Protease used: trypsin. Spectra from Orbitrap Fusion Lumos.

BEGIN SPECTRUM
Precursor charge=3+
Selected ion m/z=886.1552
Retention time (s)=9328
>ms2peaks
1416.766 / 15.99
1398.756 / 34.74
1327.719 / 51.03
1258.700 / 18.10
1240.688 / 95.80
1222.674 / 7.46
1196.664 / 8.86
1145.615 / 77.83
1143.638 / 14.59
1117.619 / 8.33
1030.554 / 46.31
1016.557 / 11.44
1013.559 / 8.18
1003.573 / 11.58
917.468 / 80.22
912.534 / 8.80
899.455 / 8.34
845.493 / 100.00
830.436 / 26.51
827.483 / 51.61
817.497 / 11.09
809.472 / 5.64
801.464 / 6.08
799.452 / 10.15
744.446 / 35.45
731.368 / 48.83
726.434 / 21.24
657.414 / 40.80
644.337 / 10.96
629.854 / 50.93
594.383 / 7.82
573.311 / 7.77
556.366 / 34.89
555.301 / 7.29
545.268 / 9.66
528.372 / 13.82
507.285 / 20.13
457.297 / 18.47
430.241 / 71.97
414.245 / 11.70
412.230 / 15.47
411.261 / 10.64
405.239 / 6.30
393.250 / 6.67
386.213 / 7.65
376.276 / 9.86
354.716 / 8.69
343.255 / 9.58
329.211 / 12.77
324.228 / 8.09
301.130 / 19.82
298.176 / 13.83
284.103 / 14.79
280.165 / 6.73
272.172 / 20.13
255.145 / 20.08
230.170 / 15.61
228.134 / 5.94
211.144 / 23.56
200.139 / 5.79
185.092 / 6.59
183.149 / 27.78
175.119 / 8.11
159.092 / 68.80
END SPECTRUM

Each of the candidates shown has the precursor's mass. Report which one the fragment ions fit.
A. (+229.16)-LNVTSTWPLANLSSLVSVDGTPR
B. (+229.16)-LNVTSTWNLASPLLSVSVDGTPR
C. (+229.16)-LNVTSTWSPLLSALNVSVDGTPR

B, sequence (+229.16)-LNVTSTWNLASPLLSVSVDGTPR.

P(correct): 99%
Fragment assignments: 159.092 [immonium W] | 175.119 [y1] | 183.149 [PL-CO internal] | 185.092 [SP internal] | 200.139 [NL-CO internal] | 211.144 [PL internal] | 228.134 [NL internal] | 230.170 [cleaved tag] | 255.145 [y2-NH3] | 272.172 [y2] | 280.165 [SPL-H2O internal] | 298.176 [SPL internal] | 301.130 [WN internal] | 324.228 [PLL internal] | 343.255 [b1] | 411.261 [SPLL internal] | 412.230 [y4-H2O] | 430.241 [y4] | 457.297 [b2] | 528.372 [a3] | 545.268 [y5] | 556.366 [b3] | 644.337 [y6] | 657.414 [b4] | 726.434 [b5-H2O] | 731.368 [y7] | 744.446 [b5] | 817.497 [a6] | 827.483 [b6-H2O] | 830.436 [y8] | 845.493 [b6] | 899.455 [y9-H2O] | 917.468 [y9] | 1013.559 [b7-H2O] | 1030.554 [y10] | 1117.619 [a8] | 1143.638 [y11] | 1145.615 [b8] | 1222.674 [y12-H2O] | 1240.688 [y12] | 1258.700 [b9] | 1327.719 [y13] | 1398.756 [y14] | 1416.766 [b11]